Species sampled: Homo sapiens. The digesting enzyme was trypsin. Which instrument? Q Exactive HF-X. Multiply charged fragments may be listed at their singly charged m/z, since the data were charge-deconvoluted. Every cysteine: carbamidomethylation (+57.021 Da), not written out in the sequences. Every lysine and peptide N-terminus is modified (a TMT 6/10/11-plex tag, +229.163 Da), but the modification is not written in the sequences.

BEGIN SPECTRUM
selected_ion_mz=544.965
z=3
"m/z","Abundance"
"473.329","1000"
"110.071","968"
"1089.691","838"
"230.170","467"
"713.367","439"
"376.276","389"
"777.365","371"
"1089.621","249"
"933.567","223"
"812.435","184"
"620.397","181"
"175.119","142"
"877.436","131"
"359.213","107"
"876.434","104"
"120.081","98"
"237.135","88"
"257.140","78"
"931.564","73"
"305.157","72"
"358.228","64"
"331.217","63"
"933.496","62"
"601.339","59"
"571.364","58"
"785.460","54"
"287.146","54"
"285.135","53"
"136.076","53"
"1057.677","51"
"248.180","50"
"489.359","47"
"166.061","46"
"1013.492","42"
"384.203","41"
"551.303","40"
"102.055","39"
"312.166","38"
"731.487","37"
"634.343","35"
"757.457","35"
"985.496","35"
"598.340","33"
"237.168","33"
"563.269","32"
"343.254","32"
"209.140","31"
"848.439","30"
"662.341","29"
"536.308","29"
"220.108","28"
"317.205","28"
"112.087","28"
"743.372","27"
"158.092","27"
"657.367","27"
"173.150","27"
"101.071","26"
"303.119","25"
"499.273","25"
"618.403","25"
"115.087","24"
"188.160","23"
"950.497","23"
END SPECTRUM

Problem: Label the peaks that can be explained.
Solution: 473.329 is y2, 110.071 is Imm-H, 230.170 is whole tag, 713.367 is b5-CH4SO, 376.276 is y1, 777.365 is b5, 812.435 is b6-CH4SO, 620.397 is y3, 359.213 is b1, 876.434 is b6, 120.081 is Imm-F, 237.135 is VH internal, 257.140 is HF-CO internal, 331.217 is a1, 285.135 is HF internal, 1013.492 is b7, 384.203 is VHF internal, 102.055 is Imm-E, 634.343 is a4, 757.457 is y4, 985.496 is a7, 598.340 is b4-CH4SO, 237.168 is y2++, 563.269 is b3, 209.140 is VH-CO internal, 848.439 is a6, 662.341 is b4, 499.273 is b3-CH4SO

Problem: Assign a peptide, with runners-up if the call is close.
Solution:
1. EM(+15.99)GVDVHFPK, 0.99

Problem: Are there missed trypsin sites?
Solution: Missed cleavages: none.